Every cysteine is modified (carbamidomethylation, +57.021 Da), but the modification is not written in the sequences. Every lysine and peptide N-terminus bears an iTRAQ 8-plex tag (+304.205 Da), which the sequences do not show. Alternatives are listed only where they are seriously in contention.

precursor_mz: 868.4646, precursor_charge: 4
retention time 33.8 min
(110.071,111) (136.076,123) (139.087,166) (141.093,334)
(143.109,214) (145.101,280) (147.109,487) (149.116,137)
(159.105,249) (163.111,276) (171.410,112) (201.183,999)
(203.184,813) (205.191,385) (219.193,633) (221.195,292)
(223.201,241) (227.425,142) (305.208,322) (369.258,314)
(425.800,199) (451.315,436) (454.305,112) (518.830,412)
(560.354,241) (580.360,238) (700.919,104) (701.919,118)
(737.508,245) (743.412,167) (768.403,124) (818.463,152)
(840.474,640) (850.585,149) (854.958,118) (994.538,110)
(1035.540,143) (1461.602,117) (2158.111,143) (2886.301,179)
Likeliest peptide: KLGEM[Oxidation]WNNTAADDKQPYEK (high, 99%)
Molecular formula: C125[13C]28H244N38[15N]4O46S; Monoisotopic mass: 3469.8586 Da; Precursor error: -8.4 ppm; Share of listed intensity explained: 32%; Bonds covered: 9 of 18
Fragment assignments: Y immonium = 136.08, tag ion = 305.21, b1^2+ = 369.26, b2^2+ = 425.80, y1 = 451.32, b3^2+ = 454.31, b4^2+ = 518.83, y2 = 580.36, y6^2+ = 700.92, b1 = 737.51, y3 = 743.41, y4 = 840.47, b2 = 850.59

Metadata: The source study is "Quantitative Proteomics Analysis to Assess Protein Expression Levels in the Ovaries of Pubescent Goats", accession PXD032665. Source organism: Capra hircus. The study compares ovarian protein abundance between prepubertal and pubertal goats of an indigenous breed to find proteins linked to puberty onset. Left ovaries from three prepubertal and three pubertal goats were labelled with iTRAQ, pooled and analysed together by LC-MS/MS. Sample conditions: strain: Anhui white goat; material: ovary; itraq mix: prepubertal and pubertal ovaries. The digestion used trypsin. Mass spectrometer: Q Exactive HF.